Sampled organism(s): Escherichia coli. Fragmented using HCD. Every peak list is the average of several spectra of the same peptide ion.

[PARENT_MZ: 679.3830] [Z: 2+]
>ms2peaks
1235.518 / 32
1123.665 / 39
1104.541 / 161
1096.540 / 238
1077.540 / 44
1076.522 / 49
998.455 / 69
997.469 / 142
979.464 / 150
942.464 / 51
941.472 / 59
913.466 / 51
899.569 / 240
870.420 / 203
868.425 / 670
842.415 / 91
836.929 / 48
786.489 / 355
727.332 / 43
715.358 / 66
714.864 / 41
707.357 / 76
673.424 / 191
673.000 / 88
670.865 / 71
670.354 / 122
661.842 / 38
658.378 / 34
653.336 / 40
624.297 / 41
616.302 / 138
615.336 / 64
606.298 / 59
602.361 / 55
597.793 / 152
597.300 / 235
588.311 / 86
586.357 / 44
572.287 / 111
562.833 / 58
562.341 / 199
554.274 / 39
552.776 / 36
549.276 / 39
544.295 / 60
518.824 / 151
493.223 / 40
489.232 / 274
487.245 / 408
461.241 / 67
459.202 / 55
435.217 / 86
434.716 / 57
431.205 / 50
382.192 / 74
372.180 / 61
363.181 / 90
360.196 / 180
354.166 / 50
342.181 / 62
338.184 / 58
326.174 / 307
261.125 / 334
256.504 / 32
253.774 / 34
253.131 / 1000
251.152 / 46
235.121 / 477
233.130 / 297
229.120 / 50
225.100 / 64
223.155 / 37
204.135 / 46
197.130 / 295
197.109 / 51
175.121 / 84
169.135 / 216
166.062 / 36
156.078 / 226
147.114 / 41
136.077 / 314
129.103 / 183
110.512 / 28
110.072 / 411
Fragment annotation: imm. H 110.072 | y_1-H2O 129.103 | imm. Y 136.077 | y_1 147.114 | y_2 204.135 | internal-SHL 338.184 | a_4 431.205 | b_4 459.202 | y_9++ 518.824 | a_5 544.295 | b_5-H2O 554.274 | y_10++ 562.341 | y_10++ 13C 562.833 | b_5 572.287 | y_5 602.361 | y_7 786.489 | y_8 899.569 | y_10 1123.665
Candidates:
  YASHLIALREGK, 0.99
Modified residues: none | Elemental formula: C61H100N18O17 | Monoisotopic mass: 1356.7514 Da | Explained intensity: 22% | Cleavages seen: 7 of 11 | Protein's organism: Escherichia coli | Order not shown by the fragments: Y1-A2, I6-A7, L8-E10